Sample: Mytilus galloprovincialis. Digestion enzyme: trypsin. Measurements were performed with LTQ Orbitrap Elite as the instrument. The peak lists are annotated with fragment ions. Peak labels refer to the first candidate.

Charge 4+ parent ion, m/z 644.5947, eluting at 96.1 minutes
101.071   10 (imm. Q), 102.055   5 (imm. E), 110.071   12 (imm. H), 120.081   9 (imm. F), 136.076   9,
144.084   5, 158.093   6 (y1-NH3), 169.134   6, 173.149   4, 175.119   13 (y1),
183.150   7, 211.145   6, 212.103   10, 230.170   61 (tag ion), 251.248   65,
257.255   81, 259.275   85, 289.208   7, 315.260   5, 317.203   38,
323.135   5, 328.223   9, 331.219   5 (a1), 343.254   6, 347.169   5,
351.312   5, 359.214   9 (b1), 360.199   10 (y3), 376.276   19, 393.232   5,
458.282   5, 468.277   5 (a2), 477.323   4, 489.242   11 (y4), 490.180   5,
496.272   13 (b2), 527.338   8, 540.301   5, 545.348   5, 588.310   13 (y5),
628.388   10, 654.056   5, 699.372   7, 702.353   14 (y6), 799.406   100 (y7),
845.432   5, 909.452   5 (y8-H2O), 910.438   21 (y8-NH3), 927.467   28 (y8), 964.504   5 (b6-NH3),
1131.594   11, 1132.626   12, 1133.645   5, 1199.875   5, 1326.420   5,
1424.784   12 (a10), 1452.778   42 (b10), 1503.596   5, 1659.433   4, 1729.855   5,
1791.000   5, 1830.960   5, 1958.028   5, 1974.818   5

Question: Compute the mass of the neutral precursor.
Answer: By the relation M = (m/z − 1.00728) × 4, M is 2574.350 Da.

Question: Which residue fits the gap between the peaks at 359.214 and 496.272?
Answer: For a gap of 137.058, the match is histidine (H), with residue mass 137.059.

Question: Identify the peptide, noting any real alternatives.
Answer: (tmt)-EHIESRPLFNPVQPNVEQGR
Conf.: near certain, 99%

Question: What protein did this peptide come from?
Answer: C2 domain-containing protein (MGAL_10B067015, A0A8B6FZ76), residues 1125 to 1144.

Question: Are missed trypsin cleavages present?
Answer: No missed cleavages.